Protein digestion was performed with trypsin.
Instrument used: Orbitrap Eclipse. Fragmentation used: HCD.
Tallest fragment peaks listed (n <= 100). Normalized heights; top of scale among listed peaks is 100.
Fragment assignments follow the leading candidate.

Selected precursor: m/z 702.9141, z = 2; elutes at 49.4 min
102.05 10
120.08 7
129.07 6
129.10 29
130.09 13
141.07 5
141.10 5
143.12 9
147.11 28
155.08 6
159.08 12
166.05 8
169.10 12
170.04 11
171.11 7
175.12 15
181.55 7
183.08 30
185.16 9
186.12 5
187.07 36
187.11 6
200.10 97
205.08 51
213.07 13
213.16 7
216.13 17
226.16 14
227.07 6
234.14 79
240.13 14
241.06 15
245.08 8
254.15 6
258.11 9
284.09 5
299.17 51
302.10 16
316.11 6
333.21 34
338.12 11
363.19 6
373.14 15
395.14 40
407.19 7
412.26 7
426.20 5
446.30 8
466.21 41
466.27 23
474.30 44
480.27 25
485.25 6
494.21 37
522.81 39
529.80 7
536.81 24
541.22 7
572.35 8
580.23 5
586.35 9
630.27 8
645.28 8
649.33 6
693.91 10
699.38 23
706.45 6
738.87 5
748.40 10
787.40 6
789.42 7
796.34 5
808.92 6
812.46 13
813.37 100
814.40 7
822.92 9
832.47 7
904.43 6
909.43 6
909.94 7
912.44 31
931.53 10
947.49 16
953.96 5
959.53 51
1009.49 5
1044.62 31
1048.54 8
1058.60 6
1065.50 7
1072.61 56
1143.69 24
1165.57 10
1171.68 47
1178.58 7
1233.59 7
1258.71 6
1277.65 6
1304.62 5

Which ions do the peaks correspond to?
immonium E	102.05
immonium F	120.08
y1-H2O	129.10
y1-NH3	130.09
a2	143.12
y1	147.11
b2	171.11
y2-H2O	216.13
y2	234.14
y3	333.21
y4	446.30
b8^2+	480.27
b9^2+	536.81
b10^2+	586.35
precursor-H2O^2+	693.91
b6	699.38
y6	706.45
b7	812.46
a8	931.53
b8	959.53
a9	1044.62
b9	1072.61
a10	1143.69
b10	1171.68
b11	1258.71

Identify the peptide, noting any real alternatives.
AVKREDLFIVSK
Confidence in the match: near certain

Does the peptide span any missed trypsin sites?
n = 2; after K3 and R4.

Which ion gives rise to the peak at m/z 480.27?
m/z: 480.27 | Ion: b8^2+ | Description: the first 8 residues (AVKREDLF), charge 2+

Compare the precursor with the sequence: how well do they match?
The expected m/z is 702.9141, making the error 0.0 ppm.

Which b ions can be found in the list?
b2, b6, b7, b8, b9, b10 and b11.